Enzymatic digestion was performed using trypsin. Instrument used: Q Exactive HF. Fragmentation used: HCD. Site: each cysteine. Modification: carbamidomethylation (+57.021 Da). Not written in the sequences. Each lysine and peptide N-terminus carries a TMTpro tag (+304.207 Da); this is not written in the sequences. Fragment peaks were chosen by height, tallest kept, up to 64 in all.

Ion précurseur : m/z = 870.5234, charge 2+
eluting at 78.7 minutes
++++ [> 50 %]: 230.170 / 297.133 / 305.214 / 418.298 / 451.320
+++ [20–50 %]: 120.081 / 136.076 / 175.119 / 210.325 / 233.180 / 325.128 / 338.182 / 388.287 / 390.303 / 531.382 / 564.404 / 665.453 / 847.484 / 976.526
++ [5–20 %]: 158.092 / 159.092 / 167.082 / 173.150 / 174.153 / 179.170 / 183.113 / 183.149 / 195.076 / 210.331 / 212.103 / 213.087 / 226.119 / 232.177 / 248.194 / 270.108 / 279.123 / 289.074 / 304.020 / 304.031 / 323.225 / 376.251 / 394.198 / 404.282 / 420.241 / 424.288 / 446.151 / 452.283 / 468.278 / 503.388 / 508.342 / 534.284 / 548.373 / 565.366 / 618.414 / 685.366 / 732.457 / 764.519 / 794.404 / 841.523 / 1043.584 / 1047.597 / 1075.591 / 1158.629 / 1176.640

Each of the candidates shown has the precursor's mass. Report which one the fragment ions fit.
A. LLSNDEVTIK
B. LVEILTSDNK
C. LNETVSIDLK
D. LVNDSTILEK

A. For the b and y ions, the match counts are 12 for A, 3 for B, 4 for C and 3 for D.

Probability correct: 0.99
Peak labels:
  451.320 y1
  564.404 y2
  665.453 y3
  764.519 y4
  418.298 b1
  531.382 b2
  618.414 b3
  732.457 b4
  847.484 b5
  976.526 b6
  1075.591 b7
  1176.640 b8
  1158.629 b8-18
  390.303 a1
  503.388 a2
  1047.597 a7
  446.151 internal SNDE
  305.214 cleaved tag